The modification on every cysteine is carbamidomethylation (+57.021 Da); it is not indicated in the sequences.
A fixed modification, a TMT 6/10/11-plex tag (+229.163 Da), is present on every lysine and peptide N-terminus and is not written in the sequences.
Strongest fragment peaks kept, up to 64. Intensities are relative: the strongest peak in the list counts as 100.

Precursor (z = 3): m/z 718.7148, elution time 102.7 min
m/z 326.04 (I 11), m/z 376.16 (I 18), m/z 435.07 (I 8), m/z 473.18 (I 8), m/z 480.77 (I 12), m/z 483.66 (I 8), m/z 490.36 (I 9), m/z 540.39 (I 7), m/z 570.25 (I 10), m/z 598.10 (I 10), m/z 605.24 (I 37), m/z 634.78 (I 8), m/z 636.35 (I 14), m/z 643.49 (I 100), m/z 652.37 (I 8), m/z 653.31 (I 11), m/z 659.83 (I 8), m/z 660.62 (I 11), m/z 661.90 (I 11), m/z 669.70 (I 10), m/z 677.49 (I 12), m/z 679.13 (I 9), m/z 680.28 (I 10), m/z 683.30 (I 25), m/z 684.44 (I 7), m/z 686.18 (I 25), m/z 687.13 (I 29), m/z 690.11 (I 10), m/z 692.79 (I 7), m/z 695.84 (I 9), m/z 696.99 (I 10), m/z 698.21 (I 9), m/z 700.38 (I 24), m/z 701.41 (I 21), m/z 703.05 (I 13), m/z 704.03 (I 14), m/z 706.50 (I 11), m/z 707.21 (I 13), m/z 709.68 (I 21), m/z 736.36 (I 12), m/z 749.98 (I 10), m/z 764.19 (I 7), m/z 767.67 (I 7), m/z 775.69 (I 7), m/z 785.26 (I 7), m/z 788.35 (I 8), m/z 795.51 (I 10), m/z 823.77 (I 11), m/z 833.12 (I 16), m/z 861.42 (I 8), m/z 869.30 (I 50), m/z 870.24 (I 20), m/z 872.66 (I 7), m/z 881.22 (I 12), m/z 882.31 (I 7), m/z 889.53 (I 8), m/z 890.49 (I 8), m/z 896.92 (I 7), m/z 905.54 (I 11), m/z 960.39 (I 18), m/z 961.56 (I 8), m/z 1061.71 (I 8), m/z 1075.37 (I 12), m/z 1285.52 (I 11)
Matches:
* GPADIWPLDPLNGAWFR | probable, 90%
Modifications: only the fixed ones; Elemental formula: C100[13C]4H149N24[15N]O25; Precursor error: -1.6 ppm; Cleavages seen: 9 of 16; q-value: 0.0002; From protein: N-acylethanolamine-hydrolyzing acid amidase (NAAA, A0A0B8RZC6); Location: 266-282; Species: Sus scrofa
Annotated peaks:
643.49	y(11)^2
869.30	b(6)
683.30	b(5)
870.24	b(6) 13C
960.39	y(8)
636.35	y(5)
703.05	b(11)^2
736.36	y(12)^2
1075.37	y(9)
480.77	y(8)^2
1285.52	y(11)
823.77	b(14)^2
570.25	b(4)
961.56	y(8) 13C
788.35	b(13)^2
684.44	b(5) 13C
540.39	b(8)^2

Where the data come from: In terms of species, the sample is from Sus scrofa domesticus. Proteins were proteolysed with trypsin. How were the spectra acquired? On Orbitrap Fusion Lumos, using CID. Fragment masses are of low resolution, good to about 0.5 m/z.